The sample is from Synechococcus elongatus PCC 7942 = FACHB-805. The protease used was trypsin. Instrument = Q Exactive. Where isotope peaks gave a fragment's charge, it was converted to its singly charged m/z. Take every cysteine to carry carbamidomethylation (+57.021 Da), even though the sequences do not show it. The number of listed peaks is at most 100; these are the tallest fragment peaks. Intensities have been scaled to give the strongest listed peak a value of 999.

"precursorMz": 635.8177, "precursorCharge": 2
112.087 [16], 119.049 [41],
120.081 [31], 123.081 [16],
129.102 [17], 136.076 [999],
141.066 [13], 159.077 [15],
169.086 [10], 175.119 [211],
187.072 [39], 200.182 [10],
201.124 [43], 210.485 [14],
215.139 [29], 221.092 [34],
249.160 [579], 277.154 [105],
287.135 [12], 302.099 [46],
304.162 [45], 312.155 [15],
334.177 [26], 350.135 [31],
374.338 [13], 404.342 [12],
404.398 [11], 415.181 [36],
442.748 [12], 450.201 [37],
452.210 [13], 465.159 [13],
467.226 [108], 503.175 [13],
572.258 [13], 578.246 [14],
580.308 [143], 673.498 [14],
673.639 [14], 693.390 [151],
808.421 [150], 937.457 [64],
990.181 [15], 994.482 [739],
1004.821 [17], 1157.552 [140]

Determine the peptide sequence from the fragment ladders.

The uncharged mass of the precursor at m/z 635.8177 (2+) is 1269.621 Da.

y series, read from the C-terminus, starting from water plus a proton (19.018):
y1 175.119: +156.101 = R
y2 304.162: +129.043 = E
y3 467.226: +163.064 = Y
y4 580.308: +113.082 = L/I
y5 693.390: +113.082 = L/I
y6 808.421: +115.031 = D
y7 937.457: +129.036 = E
y8 994.482: +57.025 = G
y9 1157.552: +163.070 = Y
Last y -> MH+ (whole peptide): 113.08 = L/I

b-ion series, N-terminus onward, starting at 1.007 (a proton):
b2 277.154: +276.147 = a gap consistent with L/I + Y
b3 334.177: +57.023 = G
b5 578.246: +244.069 = a gap consistent with D + E, or M(+15.99) + P

Result: LYGEDIIYER, 1269.624 Da (calculated). The mass differences alone cannot distinguish L from I.

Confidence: near certain
Peak assignments:
- imm Y, 136.076
- y8, 994.482
- a2, 249.160
- y1, 175.119
- y5, 693.390
- y6, 808.421
- y4, 580.308
- y9, 1157.552
- y3, 467.226
- b2, 277.154
- y7, 937.457
- int(GED), 302.099
- y2, 304.162
- int(GE), 187.072
- y3-NH3, 450.201
- int(GEDI), 415.181
- int(YG), 221.092
- int(YGE), 350.135
- b3, 334.177
- imm R-NH3, 112.087
- int(GE-CO), 159.077
- b5, 578.246
- int(YGED), 465.159
- y2-NH3, 287.135